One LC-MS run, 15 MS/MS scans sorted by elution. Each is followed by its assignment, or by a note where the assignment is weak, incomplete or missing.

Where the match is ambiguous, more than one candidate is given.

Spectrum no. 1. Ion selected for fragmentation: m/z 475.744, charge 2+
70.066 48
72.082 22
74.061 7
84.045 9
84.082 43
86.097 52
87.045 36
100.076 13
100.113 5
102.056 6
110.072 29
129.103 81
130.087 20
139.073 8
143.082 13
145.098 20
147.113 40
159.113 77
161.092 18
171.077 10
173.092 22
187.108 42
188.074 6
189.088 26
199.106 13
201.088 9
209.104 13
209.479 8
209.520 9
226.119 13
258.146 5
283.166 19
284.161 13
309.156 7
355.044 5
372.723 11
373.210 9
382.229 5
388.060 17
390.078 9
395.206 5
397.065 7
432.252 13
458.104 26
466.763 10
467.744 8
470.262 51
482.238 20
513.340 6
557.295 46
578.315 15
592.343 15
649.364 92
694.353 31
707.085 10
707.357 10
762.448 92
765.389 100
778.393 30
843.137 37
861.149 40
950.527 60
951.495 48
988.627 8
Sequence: ATAESGSVTK, probability 90%
Labelled peaks: y1 at 147.11, y6 at 578.32, y7 at 707.36, y8 at 778.39, b2 at 173.09, y1-18 at 129.10, y1-17 at 130.09, b3-18 at 226.12, a2 at 145.10, immonium V at 72.08, immonium T at 74.06, immonium E-18 at 84.05, immonium K-17 at 84.08, immonium E at 102.06
Looks chimeric with: SVAHSPPEK/2 at m/z 476.25, with b2 at 187.11, b3 at 258.15, y3 at 373.21, b4 at 395.21, y4 at 470.26, b5 at 482.24, y5 at 557.30, y6 at 694.35, y7 at 765.39

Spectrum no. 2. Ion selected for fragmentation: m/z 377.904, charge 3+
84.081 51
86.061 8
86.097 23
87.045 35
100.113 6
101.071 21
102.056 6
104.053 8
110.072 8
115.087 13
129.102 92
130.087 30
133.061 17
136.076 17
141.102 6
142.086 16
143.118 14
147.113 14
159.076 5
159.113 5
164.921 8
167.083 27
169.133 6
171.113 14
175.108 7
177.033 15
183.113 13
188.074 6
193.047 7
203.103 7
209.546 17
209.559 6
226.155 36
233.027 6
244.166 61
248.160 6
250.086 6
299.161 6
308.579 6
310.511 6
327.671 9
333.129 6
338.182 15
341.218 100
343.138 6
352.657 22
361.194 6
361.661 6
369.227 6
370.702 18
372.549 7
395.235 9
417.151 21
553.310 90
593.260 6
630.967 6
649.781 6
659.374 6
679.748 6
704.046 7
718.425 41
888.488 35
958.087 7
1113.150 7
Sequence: KPPKKKSRY, probability 75% / other, probability 25%
Labelled peaks: y2 at 338.18, y4 at 553.31, b2 at 226.16, immonium K-17 at 84.08, immonium Y at 136.08

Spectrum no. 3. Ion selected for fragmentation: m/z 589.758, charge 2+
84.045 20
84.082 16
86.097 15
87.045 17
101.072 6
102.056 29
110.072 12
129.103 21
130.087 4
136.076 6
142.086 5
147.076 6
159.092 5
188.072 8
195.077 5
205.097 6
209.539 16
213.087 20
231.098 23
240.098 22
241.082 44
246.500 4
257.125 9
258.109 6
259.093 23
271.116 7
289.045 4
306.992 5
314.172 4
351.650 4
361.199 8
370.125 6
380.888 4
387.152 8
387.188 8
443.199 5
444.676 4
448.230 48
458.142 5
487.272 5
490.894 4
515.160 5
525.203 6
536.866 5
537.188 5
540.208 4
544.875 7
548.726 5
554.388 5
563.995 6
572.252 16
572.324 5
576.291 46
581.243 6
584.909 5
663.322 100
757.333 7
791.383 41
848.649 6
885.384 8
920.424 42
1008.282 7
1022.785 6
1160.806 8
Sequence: EEEQSQSRW, probability 99%
Labelled peaks: y1 at 205.10, y2 at 361.20, y3 at 448.23, y4 at 576.29, y5 at 663.32, y6 at 791.38, y7 at 920.42, b2 at 259.09, y6-18^2 at 387.19, b2-18 at 241.08, b3-18 at 370.13, a1 at 102.06, a2 at 231.10, precursor-17^2 at 581.24, internal EQ-18 at 240.10, internal EQ at 258.11, internal EEQ at 387.15, immonium E-18 at 84.05, immonium Q at 101.07, immonium W at 159.09

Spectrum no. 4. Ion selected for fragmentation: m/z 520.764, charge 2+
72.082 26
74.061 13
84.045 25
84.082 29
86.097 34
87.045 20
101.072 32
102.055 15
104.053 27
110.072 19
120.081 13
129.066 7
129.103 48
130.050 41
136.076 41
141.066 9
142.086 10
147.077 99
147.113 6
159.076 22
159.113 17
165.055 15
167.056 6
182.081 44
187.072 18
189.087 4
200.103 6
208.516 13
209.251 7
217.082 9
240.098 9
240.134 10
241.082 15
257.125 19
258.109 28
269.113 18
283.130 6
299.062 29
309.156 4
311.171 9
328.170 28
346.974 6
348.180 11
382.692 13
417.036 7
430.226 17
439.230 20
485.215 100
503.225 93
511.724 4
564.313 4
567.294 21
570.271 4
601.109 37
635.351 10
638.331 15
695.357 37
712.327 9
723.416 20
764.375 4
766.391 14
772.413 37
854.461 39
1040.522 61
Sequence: MPVPAAAGAQQ, probability 99%
Labelled peaks: y1 at 147.08, b3 at 328.17, b6 at 567.29, b7 at 638.33, b8 at 695.36, b9 at 766.39, y1-18 at 129.07, y1-17 at 130.05, y2-18 at 257.13, y2-17 at 258.11, precursor at 1040.52, internal AAG at 200.10, internal PAA at 240.13, internal PAAA at 311.17, internal PAAAGA at 439.23, immonium V at 72.08, immonium Q-17 at 84.05, immonium Q at 101.07, immonium M at 104.05

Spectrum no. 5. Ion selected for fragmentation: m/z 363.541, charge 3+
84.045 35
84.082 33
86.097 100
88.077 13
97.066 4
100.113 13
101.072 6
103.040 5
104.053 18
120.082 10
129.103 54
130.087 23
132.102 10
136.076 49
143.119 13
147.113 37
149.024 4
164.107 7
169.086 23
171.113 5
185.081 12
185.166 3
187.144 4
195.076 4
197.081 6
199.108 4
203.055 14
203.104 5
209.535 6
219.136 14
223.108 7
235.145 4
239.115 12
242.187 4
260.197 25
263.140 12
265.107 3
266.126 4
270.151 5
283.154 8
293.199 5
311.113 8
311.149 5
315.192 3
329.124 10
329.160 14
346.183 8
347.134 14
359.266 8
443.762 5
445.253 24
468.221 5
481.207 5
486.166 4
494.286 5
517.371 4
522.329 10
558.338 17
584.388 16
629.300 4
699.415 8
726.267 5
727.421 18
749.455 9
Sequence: TTHQVYVLK, probability 99%
Labelled peaks: y1 at 147.11, y2 at 260.20, y3 at 359.27, y4 at 522.33, y6 at 749.46, y7^2 at 443.76, y8^2 at 494.29, b2 at 203.10, b4 at 468.22, y1-18 at 129.10, y1-17 at 130.09, y2-18 at 242.19, immonium Q-17 at 84.05, immonium K-17 at 84.08, immonium L/I at 86.10, immonium Q at 101.07, immonium Y at 136.08

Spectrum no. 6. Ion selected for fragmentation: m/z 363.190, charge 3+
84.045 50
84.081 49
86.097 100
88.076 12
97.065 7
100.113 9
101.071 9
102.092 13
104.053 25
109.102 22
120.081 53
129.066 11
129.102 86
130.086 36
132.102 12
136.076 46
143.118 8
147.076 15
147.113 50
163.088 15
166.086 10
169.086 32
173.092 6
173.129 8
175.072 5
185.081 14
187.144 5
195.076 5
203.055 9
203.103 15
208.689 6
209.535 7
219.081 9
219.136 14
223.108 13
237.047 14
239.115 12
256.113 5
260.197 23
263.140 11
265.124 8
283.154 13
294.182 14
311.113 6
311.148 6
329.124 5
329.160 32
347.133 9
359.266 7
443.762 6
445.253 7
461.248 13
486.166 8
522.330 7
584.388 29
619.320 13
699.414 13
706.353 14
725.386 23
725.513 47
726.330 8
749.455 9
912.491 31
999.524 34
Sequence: QEMDARPKL, probability 95%
Labelled peaks: y1 at 132.10, y2 at 260.20, y5 at 584.39, y6 at 699.41, b4-18 at 486.17, a1 at 101.07, immonium E-18 at 84.05, immonium K-17 at 84.08, immonium L/I at 86.10, immonium M at 104.05

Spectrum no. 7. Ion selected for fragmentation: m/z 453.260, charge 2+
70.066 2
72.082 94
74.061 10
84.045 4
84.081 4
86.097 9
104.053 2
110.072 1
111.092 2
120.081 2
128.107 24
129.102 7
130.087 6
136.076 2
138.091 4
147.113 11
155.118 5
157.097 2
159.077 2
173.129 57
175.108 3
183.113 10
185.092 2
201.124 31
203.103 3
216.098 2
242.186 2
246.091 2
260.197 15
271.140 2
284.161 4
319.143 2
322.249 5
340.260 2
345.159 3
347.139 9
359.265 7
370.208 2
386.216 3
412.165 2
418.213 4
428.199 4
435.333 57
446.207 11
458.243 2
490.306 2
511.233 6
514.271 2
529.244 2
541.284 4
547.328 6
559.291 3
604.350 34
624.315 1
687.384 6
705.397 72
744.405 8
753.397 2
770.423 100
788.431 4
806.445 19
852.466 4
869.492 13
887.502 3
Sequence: VTTGGMVLK, probability 99%
Labelled peaks: y1 at 147.11, y2 at 260.20, y3 at 359.27, y4 at 490.31, y5 at 547.33, y6 at 604.35, y7 at 705.40, y8 at 806.45, b2 at 201.12, y1-18 at 129.10, y1-17 at 130.09, y2-18 at 242.19, y7-18 at 687.38, y8-18 at 788.43, b2-18 at 183.11, b3-18 at 284.16, b6-18 at 529.24, a2 at 173.13, internal TG at 159.08, internal TT-28 at 175.11, internal TT-18 at 185.09, internal TT at 203.10, internal TGG at 216.10, internal GGM at 246.09, internal GGMV at 345.16, internal TGGM at 347.14, immonium V at 72.08, immonium T at 74.06, immonium K-17 at 84.08, immonium L/I at 86.10, immonium M at 104.05

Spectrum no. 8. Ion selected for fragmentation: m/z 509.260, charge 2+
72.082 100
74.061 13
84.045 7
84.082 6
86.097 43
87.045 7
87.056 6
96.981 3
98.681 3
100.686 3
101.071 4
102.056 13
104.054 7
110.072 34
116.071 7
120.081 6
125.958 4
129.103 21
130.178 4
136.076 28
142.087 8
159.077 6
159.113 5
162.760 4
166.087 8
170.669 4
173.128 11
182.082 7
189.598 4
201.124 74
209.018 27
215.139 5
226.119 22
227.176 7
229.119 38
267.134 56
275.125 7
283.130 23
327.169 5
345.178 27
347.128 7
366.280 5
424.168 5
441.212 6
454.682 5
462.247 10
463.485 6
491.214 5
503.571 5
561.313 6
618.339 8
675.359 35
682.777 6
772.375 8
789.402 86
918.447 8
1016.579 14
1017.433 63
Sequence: VENGGVTRW, probability 99%
Labelled peaks: y3 at 462.25, y4 at 561.31, y5 at 618.34, y6 at 675.36, y7 at 789.40, y8 at 918.45, b2 at 229.12, y7-17 at 772.38, a2 at 201.12, immonium V at 72.08, immonium T at 74.06, immonium E-18 at 84.05, immonium N at 87.06, immonium E at 102.06

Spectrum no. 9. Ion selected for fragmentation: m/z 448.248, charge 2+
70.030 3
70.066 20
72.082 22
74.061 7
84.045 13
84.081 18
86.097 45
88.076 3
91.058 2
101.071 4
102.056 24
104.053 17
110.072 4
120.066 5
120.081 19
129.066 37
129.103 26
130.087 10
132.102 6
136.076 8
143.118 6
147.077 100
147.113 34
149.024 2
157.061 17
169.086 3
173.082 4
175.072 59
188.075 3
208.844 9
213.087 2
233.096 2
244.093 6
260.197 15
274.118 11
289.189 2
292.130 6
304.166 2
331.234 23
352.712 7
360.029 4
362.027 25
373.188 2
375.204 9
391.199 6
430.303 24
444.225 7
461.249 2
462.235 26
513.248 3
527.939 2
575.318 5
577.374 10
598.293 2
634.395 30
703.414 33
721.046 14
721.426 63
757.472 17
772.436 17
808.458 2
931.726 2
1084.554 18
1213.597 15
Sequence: SSSGFVAIK, probability 99%
Labelled peaks: y1 at 147.11, y2 at 260.20, y3 at 331.23, y4 at 430.30, y5 at 577.37, y5^2 at 289.19, y6 at 634.40, y7 at 721.43, y8 at 808.46, b2 at 175.07, y1-18 at 129.10, y1-17 at 130.09, y7-18 at 703.41, b2-18 at 157.06, b3-18 at 244.09, a2 at 147.08, internal SGF-18 at 274.12, internal SGF at 292.13, internal GFV at 304.17, internal GFVA at 375.20, internal SGFV at 391.20, immonium V at 72.08, immonium K-17 at 84.08, immonium L/I at 86.10, immonium F at 120.08

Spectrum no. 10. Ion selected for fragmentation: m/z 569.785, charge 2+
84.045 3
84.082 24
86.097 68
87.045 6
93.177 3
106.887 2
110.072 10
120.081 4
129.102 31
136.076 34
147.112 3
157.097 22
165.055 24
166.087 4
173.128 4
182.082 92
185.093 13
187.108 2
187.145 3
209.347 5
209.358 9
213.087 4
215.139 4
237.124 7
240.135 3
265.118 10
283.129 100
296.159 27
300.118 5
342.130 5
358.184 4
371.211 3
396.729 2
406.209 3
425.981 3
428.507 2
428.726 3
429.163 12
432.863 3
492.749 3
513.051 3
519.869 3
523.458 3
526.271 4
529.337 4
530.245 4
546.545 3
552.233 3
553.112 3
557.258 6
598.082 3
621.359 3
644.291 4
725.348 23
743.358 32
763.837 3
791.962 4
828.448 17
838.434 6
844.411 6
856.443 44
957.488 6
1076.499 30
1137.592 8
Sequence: SPDEKSVITY, probability 99%
Labelled peaks: y1 at 182.08, y2 at 283.13, y9^2 at 526.27, b2 at 185.09, b3 at 300.12, b4 at 429.16, b5 at 557.26, b6 at 644.29, b7 at 743.36, b8 at 856.44, b8^2 at 428.73, b9 at 957.49, y2-18 at 265.12, b7-18 at 725.35, b8-18 at 838.43, a2 at 157.10, a8 at 828.45, internal SV at 187.11, internal IT-28 at 187.15, internal PD at 213.09, internal IT at 215.14, internal PDE at 342.13, immonium E-18 at 84.05, immonium K-17 at 84.08, immonium L/I at 86.10, immonium Y at 136.08

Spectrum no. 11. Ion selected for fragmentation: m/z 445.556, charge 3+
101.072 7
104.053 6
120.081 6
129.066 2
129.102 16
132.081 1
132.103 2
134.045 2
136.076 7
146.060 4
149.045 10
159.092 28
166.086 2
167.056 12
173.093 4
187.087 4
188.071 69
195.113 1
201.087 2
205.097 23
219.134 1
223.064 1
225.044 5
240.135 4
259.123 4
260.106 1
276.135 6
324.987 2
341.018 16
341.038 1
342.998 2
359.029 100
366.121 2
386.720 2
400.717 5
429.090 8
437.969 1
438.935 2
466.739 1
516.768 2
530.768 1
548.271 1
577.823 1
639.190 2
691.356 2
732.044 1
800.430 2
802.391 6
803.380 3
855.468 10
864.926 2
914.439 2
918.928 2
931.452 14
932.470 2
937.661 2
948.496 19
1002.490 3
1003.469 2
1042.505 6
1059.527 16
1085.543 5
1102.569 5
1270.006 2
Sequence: KEVDRTAMQAW, probability 90%
Labelled peaks: y1 at 205.10, y2 at 276.14, b7 at 800.43, b7^2 at 400.72, b9 at 1059.53, y1-18 at 187.09, b2-18 at 240.14, b8-17 at 914.44, b9-17 at 1042.51, immonium Q at 101.07, immonium M at 104.05, immonium W at 159.09

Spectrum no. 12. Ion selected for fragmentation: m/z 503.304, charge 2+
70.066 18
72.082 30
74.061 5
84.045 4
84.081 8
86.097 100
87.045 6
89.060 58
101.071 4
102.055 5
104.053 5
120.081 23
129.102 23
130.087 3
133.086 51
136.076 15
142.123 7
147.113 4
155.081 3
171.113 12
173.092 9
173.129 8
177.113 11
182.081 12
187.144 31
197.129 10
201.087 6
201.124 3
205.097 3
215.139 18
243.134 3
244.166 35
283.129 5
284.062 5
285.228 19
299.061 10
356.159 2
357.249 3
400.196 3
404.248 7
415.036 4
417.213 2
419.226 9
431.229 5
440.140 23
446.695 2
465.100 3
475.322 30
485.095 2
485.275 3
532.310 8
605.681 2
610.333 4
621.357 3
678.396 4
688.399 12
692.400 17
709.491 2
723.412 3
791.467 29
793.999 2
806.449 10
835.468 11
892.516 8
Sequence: ITVAYTIPK, probability 99%
Labelled peaks: y1 at 147.11, y2 at 244.17, y3 at 357.25, y5 at 621.36, y6 at 692.40, y7 at 791.47, y8 at 892.52, b2 at 215.14, y1-18 at 129.10, y1-17 at 130.09, b2-18 at 197.13, a2 at 187.14, internal TV-28 at 173.13, internal TV at 201.12, immonium P at 70.07, immonium V at 72.08, immonium T at 74.06, immonium K-17 at 84.08, immonium L/I at 86.10, immonium Y at 136.08
Looks chimeric with: AVFGVIGSQK/2 at m/z 503.29, with b2 at 171.11, y4 at 419.23, y5 at 532.31, y7 at 688.40, y8 at 835.47

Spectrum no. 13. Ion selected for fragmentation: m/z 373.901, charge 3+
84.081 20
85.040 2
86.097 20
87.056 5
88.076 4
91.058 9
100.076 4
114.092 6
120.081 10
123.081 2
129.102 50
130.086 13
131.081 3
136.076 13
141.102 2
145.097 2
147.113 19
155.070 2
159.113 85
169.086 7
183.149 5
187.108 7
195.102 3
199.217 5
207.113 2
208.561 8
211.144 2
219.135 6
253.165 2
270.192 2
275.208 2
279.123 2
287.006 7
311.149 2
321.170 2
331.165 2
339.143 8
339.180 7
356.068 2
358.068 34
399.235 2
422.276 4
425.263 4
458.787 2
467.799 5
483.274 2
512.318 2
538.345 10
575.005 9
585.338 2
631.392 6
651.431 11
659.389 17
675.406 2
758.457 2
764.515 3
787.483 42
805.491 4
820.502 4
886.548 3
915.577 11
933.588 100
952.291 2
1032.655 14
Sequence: SVLRELFKK, probability 99%
Labelled peaks: y1 at 147.11, y2 at 275.21, y3 at 422.28, y6 at 820.50, y7 at 933.59, y8 at 1032.66, b2 at 187.11, b5 at 585.34, y1-18 at 129.10, y1-17 at 130.09, y7-18 at 915.58, y7-17^2 at 458.79, a2 at 159.11, internal LR at 270.19, internal LRE at 399.24, internal LREL at 512.32, immonium K-17 at 84.08, immonium L/I at 86.10, immonium F at 120.08

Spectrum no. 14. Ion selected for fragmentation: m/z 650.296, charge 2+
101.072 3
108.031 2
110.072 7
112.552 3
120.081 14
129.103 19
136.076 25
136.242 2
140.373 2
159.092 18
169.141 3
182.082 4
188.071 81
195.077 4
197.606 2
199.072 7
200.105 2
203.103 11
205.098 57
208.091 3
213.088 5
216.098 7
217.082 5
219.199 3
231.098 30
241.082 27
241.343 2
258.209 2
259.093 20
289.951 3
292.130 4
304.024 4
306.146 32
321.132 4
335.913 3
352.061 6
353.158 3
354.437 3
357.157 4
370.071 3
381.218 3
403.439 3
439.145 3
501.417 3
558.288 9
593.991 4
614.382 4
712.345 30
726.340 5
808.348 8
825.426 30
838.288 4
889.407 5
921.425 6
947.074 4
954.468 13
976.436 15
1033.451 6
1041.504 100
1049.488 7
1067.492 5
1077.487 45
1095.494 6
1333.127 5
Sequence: EESEIRYSTW, probability 99%
Labelled peaks: y1 at 205.10, y2 at 306.15, y5 at 712.35, y6 at 825.43, y7 at 954.47, y8 at 1041.50, b2 at 259.09, b9 at 1095.49, b2-18 at 241.08, b6-18 at 726.34, b7-18 at 889.41, b8-18 at 976.44, b9-18 at 1077.49, a2 at 231.10, internal ES-18 at 199.07, internal ES at 217.08, immonium Y at 136.08, immonium W at 159.09

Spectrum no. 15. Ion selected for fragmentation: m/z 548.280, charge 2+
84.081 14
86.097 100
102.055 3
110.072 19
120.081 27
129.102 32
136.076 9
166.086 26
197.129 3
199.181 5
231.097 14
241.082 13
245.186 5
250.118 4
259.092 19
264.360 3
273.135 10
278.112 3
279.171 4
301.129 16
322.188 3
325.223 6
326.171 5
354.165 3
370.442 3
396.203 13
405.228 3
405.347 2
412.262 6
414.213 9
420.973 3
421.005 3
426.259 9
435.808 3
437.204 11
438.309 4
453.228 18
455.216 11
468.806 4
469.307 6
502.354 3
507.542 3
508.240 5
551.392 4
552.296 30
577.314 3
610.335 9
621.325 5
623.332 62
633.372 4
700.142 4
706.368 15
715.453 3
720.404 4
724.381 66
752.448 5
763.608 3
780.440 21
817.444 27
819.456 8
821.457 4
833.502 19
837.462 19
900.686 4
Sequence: EELTAVMRF, probability 99%
Labelled peaks: y1 at 166.09, y2 at 322.19, y3 at 453.23, y4 at 552.30, y5 at 623.33, y6 at 724.38, y7 at 837.46, b2 at 259.09, y6-18 at 706.37, y7-18 at 819.46, b2-18 at 241.08, b3-18 at 354.17, b4-18 at 455.22, a1 at 102.06, a2 at 231.10, immonium L/I at 86.10, immonium F at 120.08

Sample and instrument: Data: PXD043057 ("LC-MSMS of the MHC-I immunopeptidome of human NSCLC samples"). The specimen is from Homo sapiens. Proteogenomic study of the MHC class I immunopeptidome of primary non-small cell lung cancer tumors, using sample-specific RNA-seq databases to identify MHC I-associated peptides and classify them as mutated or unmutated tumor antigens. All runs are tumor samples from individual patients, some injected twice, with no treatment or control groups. There was no protease digestion in this experiment. The mass spectrometer was orbitrap.